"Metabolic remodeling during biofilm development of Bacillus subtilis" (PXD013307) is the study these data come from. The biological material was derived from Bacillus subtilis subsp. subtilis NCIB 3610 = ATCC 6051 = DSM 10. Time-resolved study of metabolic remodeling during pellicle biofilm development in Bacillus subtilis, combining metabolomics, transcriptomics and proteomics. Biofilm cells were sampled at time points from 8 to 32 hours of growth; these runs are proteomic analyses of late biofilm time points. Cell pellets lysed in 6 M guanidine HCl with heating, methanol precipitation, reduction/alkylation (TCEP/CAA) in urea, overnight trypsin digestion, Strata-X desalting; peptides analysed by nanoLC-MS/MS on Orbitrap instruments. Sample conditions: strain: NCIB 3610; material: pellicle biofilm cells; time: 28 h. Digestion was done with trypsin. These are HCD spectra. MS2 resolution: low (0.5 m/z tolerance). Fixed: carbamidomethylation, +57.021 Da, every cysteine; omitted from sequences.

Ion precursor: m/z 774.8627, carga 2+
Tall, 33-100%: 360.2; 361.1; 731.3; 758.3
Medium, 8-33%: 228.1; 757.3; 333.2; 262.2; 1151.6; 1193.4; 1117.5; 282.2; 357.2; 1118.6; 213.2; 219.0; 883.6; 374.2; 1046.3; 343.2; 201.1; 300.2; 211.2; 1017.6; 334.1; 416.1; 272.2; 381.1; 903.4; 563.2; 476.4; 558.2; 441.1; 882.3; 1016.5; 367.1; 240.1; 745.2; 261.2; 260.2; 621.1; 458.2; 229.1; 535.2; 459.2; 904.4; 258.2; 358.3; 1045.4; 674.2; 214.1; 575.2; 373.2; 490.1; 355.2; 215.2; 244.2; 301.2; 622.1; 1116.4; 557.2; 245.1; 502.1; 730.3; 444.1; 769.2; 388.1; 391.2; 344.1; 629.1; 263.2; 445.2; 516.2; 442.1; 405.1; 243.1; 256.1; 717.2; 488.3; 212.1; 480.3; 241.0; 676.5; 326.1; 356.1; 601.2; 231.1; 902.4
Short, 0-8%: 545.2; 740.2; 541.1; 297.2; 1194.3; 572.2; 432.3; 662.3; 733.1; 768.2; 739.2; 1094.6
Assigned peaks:
228.1 b2
262.2 y2
357.2 b3
374.2 y3-NH3
211.2 b2-NH3
882.3 y7
621.1 y5
1045.4 y8
373.2 y3-H2O
490.1 y4
391.2 y3
768.2 y6
Proposed sequence: VQEFYNFMVESR
Posterior probability: 90%
Elemental formula: C70H101N17O21S
Monoisotopic mass: 1547.7079 Da
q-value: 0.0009
Protein's organism: Bacillus subtilis
Stretches of unproven order: V1-Q2, S11-R12